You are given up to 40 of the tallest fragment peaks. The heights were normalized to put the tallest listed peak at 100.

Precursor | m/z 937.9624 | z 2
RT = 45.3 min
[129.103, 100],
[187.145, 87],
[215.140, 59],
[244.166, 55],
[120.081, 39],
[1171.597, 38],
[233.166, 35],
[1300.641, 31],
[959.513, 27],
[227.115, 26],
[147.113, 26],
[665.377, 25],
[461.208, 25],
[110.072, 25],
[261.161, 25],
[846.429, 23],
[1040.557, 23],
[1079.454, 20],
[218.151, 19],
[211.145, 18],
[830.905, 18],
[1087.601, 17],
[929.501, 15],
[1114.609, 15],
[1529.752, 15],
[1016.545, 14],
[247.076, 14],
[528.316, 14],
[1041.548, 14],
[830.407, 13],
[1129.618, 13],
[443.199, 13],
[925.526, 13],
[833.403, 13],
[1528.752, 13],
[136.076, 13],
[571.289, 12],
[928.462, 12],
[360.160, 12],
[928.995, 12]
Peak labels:
y1 +K: 147.113
y2 +P: 244.166
y5 +NGL: 528.316
y6 +H: 665.377
y8 +FL: 925.526
y9 +D: 1040.557
y10 +M: 1171.597
y11 +E: 1300.641
y13 +DL: 1528.752
y14(2+) +M: 830.407
b2 +TI: 215.140
b4 +MD: 461.208
y1-H2O: 129.103
b4-H2O: 443.199
a2: 187.145
precursor-H2O(2+): 928.462
LP internal: 211.145
FL-CO internal: 233.166
MD internal: 247.076
FL internal: 261.161
IMD internal: 360.160
H immonium: 110.072
F immonium: 120.081
y14(2+) isotope: 830.905
y13 isotope: 1529.752
Putative peptide: TIMDLEMDFLHNGLPK via the M+1 peak
P(correct): 0.75
Runners-up: TIMDLNM(ox)DFLHNGLPK 0.15
Precursor neutral mass: 1873.910 Da (M+1 peak)

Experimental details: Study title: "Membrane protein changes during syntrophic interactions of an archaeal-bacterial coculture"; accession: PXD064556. Species in the dataset: Nitratidesulfovibrio vulgaris str. Hildenborough and Methanococcus maripaludis S2. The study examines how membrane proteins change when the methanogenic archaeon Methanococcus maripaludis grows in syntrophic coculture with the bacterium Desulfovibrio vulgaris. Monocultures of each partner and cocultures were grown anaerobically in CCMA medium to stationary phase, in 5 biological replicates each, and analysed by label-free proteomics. The sample: treatment: monoculture; material: whole cells; medium: CCMA medium, anaerobic, 37 °C; time: stationary phase. Digestion was done with trypsin. Instrument used: Orbitrap Exploris 480. Fragmentation used: HCD.